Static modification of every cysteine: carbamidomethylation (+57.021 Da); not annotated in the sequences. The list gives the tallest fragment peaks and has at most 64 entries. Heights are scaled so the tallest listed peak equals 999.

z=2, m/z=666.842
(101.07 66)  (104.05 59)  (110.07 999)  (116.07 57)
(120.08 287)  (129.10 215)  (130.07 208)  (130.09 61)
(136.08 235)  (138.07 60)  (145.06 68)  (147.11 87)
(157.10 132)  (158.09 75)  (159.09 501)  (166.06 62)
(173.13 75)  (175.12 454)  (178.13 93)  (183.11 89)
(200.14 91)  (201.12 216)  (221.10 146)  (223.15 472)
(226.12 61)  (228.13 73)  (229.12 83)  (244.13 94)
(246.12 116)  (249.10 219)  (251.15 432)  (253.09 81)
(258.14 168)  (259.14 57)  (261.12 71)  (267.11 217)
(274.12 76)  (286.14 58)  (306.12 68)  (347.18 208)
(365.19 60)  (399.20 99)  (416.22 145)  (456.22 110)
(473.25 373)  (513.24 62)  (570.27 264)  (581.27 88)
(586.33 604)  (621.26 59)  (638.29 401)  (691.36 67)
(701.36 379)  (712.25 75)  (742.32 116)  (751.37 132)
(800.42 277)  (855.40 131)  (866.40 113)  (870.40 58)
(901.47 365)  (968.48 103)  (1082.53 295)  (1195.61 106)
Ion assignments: 175.12 = y1+ +R; 570.27 = y4+ +YMT; 742.32 = y6+ +GD; 855.40 = y7+ +I; 968.48 = y8+ +L; 1082.53 = y9+ +N; 1195.61 = y10+ +L; 251.15 = b2+ +HL; 365.19 = b3+ +N; 158.09 = y1-NH3+; 259.14 = y2-NH3+; 347.18 = b3-H2O+; 223.15 = a2+; 286.14 = internal-IGD; 104.05 = imm. M; 110.07 = imm. H; 136.08 = imm. Y
Match: HLNLIGDYMTR
Confidence: 0.99
Chemical formula: C58H93N17O17S | Intensity explained: 36% | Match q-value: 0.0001 | Protein match: DNA-directed RNA polymerase subunit (NCU01638, F5HFM2) | Location: 1613-1623 | Protein's organism: Neurospora crassa | Precursor neutral mass: 1331.669 Da | Order taken from the database: G6-D7, Y8-T10

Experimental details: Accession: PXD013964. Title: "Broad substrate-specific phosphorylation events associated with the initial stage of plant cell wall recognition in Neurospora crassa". The specimen is from Neurospora crassa. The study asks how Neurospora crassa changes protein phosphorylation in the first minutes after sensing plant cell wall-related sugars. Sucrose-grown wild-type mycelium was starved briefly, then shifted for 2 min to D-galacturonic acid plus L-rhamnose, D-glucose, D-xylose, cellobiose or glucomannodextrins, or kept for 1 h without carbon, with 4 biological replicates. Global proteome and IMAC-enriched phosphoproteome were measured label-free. Conditions of this sample: strain: FGSC 2489; genotype: wild type; medium: Vogel's salts, pre-grown on 2% sucrose; treatment: glucomannodextrins; dose: 2 mM; time: 2 minute. Proteins were digested with trypsin. Tandem mass spectra were obtained on Q Exactive.